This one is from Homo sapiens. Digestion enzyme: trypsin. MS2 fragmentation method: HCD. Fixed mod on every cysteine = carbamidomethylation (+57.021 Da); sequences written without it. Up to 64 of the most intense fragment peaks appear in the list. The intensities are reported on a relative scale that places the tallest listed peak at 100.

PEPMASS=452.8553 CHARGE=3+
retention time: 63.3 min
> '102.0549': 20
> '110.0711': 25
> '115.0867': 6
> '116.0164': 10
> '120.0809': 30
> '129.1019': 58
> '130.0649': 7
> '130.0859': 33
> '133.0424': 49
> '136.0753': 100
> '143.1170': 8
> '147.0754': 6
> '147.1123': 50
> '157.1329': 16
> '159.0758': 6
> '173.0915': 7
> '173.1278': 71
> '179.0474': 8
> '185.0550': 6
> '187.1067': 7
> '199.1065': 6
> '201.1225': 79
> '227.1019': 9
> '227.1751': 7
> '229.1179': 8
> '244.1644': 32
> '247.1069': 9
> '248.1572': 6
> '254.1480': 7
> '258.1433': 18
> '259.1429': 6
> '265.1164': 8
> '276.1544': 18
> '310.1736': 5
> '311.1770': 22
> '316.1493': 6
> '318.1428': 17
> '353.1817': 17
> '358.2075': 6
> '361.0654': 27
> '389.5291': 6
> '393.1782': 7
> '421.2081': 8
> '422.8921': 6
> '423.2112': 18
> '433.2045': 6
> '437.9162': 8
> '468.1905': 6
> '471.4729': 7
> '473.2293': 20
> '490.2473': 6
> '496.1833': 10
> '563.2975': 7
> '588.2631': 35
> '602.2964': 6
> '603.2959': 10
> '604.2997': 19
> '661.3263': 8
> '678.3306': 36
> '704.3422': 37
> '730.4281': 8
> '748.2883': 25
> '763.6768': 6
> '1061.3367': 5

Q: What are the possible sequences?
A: YTACLCDDNPK
Match probability: 0.99
Close rivals: none

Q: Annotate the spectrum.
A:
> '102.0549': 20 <?>
> '110.0711': 25 <?>
> '115.0867': 6 <?>
> '116.0164': 10 <?>
> '120.0809': 30 <?>
> '129.1019': 58 <y1-H2O>
> '130.0649': 7 <?>
> '130.0859': 33 <y1-NH3>
> '133.0424': 49 <immonium C(cam)>
> '136.0753': 100 <immonium Y>
> '143.1170': 8 <?>
> '147.0754': 6 <?>
> '147.1123': 50 <y1>
> '157.1329': 16 <?>
> '159.0758': 6 <?>
> '173.0915': 7 <?>
> '173.1278': 71 <?>
> '179.0474': 8 <?>
> '185.0550': 6 <?>
> '187.1067': 7 <?>
> '199.1065': 6 <?>
> '201.1225': 79 <?>
> '227.1019': 9 <?>
> '227.1751': 7 <?>
> '229.1179': 8 <?>
> '244.1644': 32 <y2>
> '247.1069': 9 <b2-H2O>
> '248.1572': 6 <?>
> '254.1480': 7 <?>
> '258.1433': 18 <?>
> '259.1429': 6 <?>
> '265.1164': 8 <b2>
> '276.1544': 18 <?>
> '310.1736': 5 <?>
> '311.1770': 22 <?>
> '316.1493': 6 <?>
> '318.1428': 17 <b3-H2O>
> '353.1817': 17 <?>
> '358.2075': 6 <y3>
> '361.0654': 27 <?>
> '389.5291': 6 <?>
> '393.1782': 7 <?>
> '421.2081': 8 <?>
> '422.8921': 6 <?>
> '423.2112': 18 <?>
> '433.2045': 6 <?>
> '437.9162': 8 <?>
> '468.1905': 6 <a4>
> '471.4729': 7 <?>
> '473.2293': 20 <y4>
> '490.2473': 6 <?>
> '496.1833': 10 <b4>
> '563.2975': 7 <?>
> '588.2631': 35 <y5>
> '602.2964': 6 <?>
> '603.2959': 10 <?>
> '604.2997': 19 <?>
> '661.3263': 8 <?>
> '678.3306': 36 <?>
> '704.3422': 37 <?>
> '730.4281': 8 <?>
> '748.2883': 25 <y6>
> '763.6768': 6 <?>
> '1061.3367': 5 <?>